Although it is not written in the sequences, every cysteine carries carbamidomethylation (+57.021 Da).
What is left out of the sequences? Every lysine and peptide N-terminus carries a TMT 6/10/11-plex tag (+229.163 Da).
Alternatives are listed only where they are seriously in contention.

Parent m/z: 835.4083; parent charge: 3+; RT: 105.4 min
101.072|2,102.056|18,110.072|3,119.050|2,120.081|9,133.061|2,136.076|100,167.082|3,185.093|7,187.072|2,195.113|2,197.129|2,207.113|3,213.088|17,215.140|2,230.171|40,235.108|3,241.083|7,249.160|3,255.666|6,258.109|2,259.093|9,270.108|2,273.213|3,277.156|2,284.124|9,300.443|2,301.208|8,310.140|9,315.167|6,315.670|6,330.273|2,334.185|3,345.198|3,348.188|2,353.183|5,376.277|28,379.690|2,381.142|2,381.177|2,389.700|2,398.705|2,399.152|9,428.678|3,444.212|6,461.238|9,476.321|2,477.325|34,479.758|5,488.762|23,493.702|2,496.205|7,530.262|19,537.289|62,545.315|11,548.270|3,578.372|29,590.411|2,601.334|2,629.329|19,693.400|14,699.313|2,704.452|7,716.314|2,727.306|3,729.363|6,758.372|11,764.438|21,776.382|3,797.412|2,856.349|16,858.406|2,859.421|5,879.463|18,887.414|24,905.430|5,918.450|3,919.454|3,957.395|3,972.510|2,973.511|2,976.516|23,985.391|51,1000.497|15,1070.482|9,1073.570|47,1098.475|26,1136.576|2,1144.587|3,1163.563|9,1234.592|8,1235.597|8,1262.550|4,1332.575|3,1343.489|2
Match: ACS[Phospho]VEELYAVPPDADTTK
Match confidence: 99%
Elemental formula: C100[13C]8H173N22[15N]2O39PS; Share of listed intensity explained: 84%; Cleavages seen: 15 of 17; Taxon: Mus musculus; Neutral mass: 2503.203 Da; Order not shown by the fragments: S3-V4, Y8-A9
Annotated peaks: imm E (102.056), imm Y (136.076), internal PD-CO (185.093), internal DA (187.072), internal PP (195.113), internal VP (197.129), internal YA-CO (207.113), internal PD (213.088), tag ion (230.171), internal YA (235.108), internal EE-H2O (241.083), internal LY-CO (249.160), internal EE (259.093), a1 (273.213), internal LY (277.156), internal PDA (284.124), b1 (301.208), internal PPD (310.140), y1 (376.277), internal PPDA (381.177), internal PDAD (399.152), b2 (461.238), y2 (477.325), y7-H2O^2+ (479.758), y7^2+ (488.762), internal PPDAD (496.205), b3-H3PO4 (530.262), y8^2+ (537.289), y3 (578.372), b4-H3PO4 (629.329), y4 (693.400), a4 (699.313), b4 (727.306), b5-H3PO4 (758.372), y5 (764.438), b5 (856.349), y6 (879.463), b6-H3PO4 (887.414), a6 (957.395), y16-H3PO4^2+ (973.511), y7 (976.516), b6 (985.391), b7-H3PO4 (1000.497), a7 (1070.482), y8 (1073.570), b7 (1098.475), b8-H3PO4 (1163.563), b9-H3PO4 (1234.592), b9-H3PO4 M+1 (1235.597), b9 (1332.575)

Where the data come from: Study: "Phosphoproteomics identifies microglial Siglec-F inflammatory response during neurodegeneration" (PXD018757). Organism: Mus musculus. Recorded for this sample: method: TMT labelled, phosphopeptide enrichment, LC-MS/MS. Protein cleavage by trypsin. Spectra were acquired by HCD fragmentation.